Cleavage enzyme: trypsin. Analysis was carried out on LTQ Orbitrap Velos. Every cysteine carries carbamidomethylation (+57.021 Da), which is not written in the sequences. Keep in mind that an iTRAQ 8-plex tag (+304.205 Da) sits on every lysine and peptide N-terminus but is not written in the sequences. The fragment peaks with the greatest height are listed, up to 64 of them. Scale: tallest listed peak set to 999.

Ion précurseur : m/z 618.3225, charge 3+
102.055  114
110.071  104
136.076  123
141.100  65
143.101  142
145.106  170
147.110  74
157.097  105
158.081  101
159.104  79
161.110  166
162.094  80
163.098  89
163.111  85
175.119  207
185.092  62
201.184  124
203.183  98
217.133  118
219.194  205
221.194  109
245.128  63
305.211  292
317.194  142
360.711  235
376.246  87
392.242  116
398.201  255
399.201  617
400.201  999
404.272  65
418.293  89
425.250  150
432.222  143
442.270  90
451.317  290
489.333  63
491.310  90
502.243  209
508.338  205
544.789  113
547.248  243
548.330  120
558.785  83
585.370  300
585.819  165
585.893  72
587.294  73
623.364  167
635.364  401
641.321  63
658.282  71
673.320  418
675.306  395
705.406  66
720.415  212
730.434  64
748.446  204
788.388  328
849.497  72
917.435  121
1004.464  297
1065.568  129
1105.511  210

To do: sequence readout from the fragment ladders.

The precursor ion at m/z 618.3225 carries charge 3+, so its neutral mass is 1851.946 Da.

The y series is read from the C-terminus and starts from water plus a proton (19.018):
y1 175.119: +156.101 = R
y3 317.194: +142.075 = possibly A + A
y4 432.222: +115.028 = D
y5 547.248: +115.026 = D
y6 675.306: +128.058 = Q
y7 788.388: +113.082 = L/I
y8 917.435: +129.047 = possibly E
y9 1004.464: +87.029 = S
y10 1105.511: +101.047 = T
Final y -> MH+: 747.44 = a gap (residues unknown)

Start at 1.007 (a proton) and follow the b series from the N-terminus:
b1 392.242: +391.235 = S with the terminal +304.21
b2 491.310: +99.068 = V
b3 548.330: +57.020 = G
b4 635.364: +87.034 = S
b5 748.446: +113.082 = L/I
b6 849.497: +101.051 = T
b8 1065.568: +216.071 = possibly D + T, or E + S

Result: SVGSLTS[gap 129.047]LQDD[gap 142.075]R, incomplete where a mass is shown. L is written for L/I.

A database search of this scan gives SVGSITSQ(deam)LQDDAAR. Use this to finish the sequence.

129.047 Da is Q(deam), whose residues add up to 129.043.
142.075 Da is AA, whose residues add up to 142.074.
Peptide mass: 1851.948 Da (calculated).

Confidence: almost certain, 99%
What each peak is:
y13-NH3 2+: 673.320
b4: 635.364
y6: 675.306
y7: 788.388
y9: 1004.464
tag ion: 305.211
y5: 547.248
y10: 1105.511
y1: 175.119
b5: 748.446
y4: 432.222
y3: 317.194
b8: 1065.568
y8: 917.435
b3: 548.330
b1: 392.242
b2: 491.310
b6: 849.497
y6-NH3: 658.282
b5-H2O: 730.434